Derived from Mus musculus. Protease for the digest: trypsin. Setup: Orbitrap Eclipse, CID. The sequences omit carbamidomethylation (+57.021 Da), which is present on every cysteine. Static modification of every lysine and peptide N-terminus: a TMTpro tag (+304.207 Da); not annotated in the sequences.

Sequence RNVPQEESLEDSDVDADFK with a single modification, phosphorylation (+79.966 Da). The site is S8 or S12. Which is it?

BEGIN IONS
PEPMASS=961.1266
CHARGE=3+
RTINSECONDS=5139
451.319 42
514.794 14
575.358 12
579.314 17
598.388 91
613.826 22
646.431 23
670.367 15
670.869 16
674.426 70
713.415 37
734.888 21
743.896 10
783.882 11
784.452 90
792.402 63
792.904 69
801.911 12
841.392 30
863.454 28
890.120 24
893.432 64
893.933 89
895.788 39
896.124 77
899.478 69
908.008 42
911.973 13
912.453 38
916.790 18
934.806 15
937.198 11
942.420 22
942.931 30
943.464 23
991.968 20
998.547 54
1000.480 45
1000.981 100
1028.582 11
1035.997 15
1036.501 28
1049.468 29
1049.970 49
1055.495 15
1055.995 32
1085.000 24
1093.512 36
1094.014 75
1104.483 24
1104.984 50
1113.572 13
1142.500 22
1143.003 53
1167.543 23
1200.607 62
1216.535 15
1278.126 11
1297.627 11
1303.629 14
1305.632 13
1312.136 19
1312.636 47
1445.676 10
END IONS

Looking at b10++ at 783.882, b11++ at 841.392 and y8 at 1200.607, the match is with S8, not with S12. The answer is S8, corresponding to RNVPQEES(ph)LEDSDVDADFK.

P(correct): 0.99
Identified fragments: 1000.981 (b15-H3PO4++ isotope); 598.388 (y2); 784.452 (y4); 893.933 (b13-H3PO4++ isotope); 1094.014 (b17-H3PO4++ isotope); 674.426 (b3); 899.478 (y5); 792.904 (b11-H3PO4++ isotope); 893.432 (b13-H3PO4++); 792.402 (b11-H3PO4++); 1200.607 (y8); 998.547 (y6); 1143.003 (b17++ isotope); 1104.984 (y16++ isotope); 1049.970 (b15++ isotope); 1000.480 (b15-H3PO4++); 451.319 (y1); 713.415 (y3); 1093.512 (b17-H3PO4++); 1055.995 (y16-H3PO4++ isotope); 841.392 (b11++); 942.931 (y14-H3PO4++); 1049.468 (b15++); 1036.501 (b16-H3PO4++ isotope); 1104.483 (y16++); 646.431 (a3); 942.420 (b13++); 1142.500 (b17++); 613.826 (b8-H3PO4++); 734.888 (b10-H3PO4++); 579.314 (b7++); 670.869 (b9-H3PO4++ isotope); 670.367 (b9-H3PO4++); 1055.495 (y16-H3PO4++); 1035.997 (b16-H3PO4++); 514.794 (b6++); 1113.572 (y7); 575.358 (b2); 783.882 (b10++); 1297.627 (y9-H2O); 1028.582 (b6)